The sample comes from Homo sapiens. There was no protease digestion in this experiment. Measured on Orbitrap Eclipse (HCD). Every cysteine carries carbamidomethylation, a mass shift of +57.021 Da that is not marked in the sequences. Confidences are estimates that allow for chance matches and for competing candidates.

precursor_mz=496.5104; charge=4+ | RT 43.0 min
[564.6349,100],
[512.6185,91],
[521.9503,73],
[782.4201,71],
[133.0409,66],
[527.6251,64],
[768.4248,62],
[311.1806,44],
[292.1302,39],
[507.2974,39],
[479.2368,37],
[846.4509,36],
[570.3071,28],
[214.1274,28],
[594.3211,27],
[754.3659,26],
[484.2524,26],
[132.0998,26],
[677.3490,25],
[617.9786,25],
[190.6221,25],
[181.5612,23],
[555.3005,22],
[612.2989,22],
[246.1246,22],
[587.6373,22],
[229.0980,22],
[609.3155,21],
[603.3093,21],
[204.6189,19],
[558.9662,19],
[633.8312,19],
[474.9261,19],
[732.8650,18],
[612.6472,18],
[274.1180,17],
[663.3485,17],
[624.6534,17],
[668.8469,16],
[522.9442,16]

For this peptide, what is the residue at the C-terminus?
Residue: leucine or isoleucine (L/I).

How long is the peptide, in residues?
Length: 17 residues.

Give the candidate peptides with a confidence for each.
1) RGPPVSCIKRDSPIQCI | firm, 99%

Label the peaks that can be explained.
- 132.0998: y1 +I
- 292.1302: y2 +C
- 214.1274: b2 +RG
- 311.1806: b3 +P
- 204.6189: b4²⁺ +P
- 507.2974: b5 +V
- 594.3211: b6 +S
- 754.3659: b7 +C
- 633.8312: b11²⁺
- 677.3490: b12²⁺ +S
- 484.2524: b13³⁺ +P
- 782.4201: b14²⁺ +I
- 521.9503: b14³⁺
- 846.4509: b15²⁺ +Q
- 564.6349: b15³⁺
- 617.9786: b16³⁺ +C
- 274.1180: y2-H2O
- 668.8469: b12-NH3²⁺
- 133.0409: imm. C(cam)

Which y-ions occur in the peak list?
y1 and y2.